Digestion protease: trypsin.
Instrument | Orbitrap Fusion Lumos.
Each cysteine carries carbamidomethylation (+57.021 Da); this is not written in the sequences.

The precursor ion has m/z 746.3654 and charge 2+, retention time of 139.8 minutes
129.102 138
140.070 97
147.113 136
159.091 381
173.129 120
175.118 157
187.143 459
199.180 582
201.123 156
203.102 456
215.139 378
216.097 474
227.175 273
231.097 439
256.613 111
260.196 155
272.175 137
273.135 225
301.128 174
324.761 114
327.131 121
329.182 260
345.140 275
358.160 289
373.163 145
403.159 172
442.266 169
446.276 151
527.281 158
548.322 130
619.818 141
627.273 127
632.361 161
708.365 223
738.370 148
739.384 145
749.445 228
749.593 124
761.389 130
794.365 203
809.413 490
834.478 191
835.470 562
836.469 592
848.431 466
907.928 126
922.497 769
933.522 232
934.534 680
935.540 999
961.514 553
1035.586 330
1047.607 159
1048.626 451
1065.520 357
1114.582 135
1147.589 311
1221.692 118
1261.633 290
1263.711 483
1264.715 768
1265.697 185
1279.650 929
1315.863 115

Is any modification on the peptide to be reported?
No, nothing to report.

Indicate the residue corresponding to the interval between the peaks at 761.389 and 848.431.
Spacing 87.042 -> serine (S), residue mass 87.032.

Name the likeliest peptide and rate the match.
TENWLSEWWLK
P(correct): 99%
Close rivals: none

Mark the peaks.
y1 = 147.113 | y2 = 260.196 | y3 = 446.276 | y4 = 632.361 | y5 = 761.389 | y6 = 848.431 | y7 = 961.514 | y8 = 1147.589 | y9 = 1261.633 | b2 = 231.097 | b3 = 345.140 | y1-H2O = 129.102 | b3-H2O = 327.131 | b5-NH3 = 627.273 | a2 = 203.102 | internal-SEW = 403.159 | imm W = 159.091

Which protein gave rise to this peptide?
Carnitine O-acetyltransferase (CRAT, P43155), residues 94 to 104.

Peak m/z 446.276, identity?
The ion at m/z 446.276 is y3, corresponding to the last 3 residues (WLK), charge 1+.

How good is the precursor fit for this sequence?
Theory gives m/z 746.3670; the error is then -2.1 ppm.